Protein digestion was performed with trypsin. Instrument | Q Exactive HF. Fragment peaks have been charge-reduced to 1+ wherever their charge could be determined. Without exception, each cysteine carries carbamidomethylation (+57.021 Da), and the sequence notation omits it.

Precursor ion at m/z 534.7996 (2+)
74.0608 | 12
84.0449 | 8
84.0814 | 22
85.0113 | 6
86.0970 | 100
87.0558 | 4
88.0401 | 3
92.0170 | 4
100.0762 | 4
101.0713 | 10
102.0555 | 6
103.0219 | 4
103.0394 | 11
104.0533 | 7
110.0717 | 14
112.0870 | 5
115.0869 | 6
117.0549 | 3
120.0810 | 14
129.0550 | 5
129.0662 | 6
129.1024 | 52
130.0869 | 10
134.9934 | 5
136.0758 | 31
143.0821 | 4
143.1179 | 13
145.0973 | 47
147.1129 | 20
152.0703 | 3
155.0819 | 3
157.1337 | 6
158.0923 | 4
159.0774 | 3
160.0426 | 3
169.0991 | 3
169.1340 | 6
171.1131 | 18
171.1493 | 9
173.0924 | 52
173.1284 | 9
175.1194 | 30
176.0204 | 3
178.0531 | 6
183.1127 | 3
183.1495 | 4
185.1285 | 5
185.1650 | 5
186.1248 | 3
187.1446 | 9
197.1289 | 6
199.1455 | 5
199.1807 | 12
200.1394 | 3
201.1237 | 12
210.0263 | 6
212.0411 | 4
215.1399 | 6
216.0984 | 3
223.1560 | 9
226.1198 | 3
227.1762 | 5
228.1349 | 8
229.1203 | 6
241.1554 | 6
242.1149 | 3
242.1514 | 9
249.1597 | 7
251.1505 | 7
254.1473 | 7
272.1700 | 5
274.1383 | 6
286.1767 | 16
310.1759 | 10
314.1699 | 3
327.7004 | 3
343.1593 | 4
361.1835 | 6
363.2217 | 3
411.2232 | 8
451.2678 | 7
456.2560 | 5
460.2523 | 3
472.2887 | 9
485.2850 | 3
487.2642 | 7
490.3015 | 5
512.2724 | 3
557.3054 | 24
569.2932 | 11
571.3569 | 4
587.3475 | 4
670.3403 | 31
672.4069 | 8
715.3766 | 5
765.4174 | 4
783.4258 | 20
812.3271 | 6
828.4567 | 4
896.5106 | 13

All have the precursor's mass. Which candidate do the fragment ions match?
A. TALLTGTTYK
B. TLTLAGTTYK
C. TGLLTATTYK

Option A.

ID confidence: 0.99
Matched peaks: 86.0970 [immonium L/I]; 129.1024 [y1-H2O+]; 173.0924 [b2+]; 145.0973 [a2+]; 670.3403 [y6+]; 136.0758 [immonium Y]; 84.0814 [immonium K-NH3]; 783.4258 [y7+]; 147.1129 [y1+]; 286.1767 [b3+]; 896.5106 [y8+]; 74.0608 [a1+]; 569.2932 [y5+]; 310.1759 [y2+]; 130.0869 [y1-NH3+]; 411.2232 [y3+]; 765.4174 [y7-H2O+]; 155.0819 [b2-H2O+]; 512.2724 [y4+]